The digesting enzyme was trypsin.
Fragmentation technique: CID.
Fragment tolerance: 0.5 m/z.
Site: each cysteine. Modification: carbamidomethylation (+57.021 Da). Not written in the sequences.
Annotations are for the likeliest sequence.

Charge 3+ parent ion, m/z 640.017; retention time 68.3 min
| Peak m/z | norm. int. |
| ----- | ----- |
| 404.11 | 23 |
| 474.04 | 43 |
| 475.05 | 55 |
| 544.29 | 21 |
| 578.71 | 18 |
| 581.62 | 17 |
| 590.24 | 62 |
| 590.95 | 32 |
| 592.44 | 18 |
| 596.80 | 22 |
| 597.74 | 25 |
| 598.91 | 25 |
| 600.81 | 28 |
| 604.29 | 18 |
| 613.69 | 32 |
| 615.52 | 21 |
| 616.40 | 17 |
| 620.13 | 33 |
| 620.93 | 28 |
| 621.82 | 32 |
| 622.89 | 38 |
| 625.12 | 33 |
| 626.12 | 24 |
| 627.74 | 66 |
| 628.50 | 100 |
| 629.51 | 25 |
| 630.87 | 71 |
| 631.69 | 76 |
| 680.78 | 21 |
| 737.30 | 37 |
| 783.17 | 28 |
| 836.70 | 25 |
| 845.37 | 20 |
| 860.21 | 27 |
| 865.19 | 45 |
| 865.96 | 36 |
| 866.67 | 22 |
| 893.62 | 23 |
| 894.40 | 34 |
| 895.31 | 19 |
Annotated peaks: none
Sequence: no peptide assigned